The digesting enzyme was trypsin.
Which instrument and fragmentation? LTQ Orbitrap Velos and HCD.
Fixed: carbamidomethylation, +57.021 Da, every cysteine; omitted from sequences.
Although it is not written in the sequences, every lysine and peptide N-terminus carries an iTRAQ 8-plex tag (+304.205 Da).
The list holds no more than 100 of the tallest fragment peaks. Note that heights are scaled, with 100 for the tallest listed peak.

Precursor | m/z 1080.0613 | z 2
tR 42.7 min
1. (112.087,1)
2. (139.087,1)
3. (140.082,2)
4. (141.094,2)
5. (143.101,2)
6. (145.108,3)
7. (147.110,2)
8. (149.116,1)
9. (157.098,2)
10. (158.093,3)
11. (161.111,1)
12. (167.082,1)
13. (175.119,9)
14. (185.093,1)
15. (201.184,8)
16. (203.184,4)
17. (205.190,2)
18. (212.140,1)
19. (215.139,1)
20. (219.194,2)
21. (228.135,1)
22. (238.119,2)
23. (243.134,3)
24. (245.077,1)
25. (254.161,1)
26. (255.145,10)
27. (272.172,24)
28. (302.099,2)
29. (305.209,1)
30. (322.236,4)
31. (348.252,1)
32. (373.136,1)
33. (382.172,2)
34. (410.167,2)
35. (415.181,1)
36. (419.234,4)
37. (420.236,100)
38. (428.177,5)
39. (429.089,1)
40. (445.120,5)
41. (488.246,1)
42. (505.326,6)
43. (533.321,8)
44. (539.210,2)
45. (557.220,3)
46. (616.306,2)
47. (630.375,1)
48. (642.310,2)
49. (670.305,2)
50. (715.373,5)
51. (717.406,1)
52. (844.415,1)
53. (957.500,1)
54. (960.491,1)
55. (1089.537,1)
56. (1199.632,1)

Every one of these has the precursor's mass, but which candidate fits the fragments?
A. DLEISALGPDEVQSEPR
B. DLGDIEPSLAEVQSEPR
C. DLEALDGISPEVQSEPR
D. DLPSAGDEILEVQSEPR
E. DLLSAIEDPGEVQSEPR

D; DLPSAGDEILEVQSEPR.

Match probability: 99%
Assignments:
y1 175.119
y2 272.172
y4 488.246
y5 616.306
y6 715.373
y7 844.415
y8 957.500
y10 1199.632
b1 420.236
b2 533.321
b3 630.375
b4 717.406
b7 960.491
b8 1089.537
y1-NH3 158.093
y2-H2O 254.161
y2-NH3 255.145
a2 505.326
PS-CO internal 157.098
PS-H2O internal 167.082
PS internal 185.093
EI-CO internal 215.139
VQ internal 228.135
EI internal 243.134
DE internal 245.077
GDE internal 302.099
AGDE internal 373.136
GDEI internal 415.181
PSAGD internal 428.177
PSAGDE internal 557.220
imm R-NH3 112.087
intact tag 305.209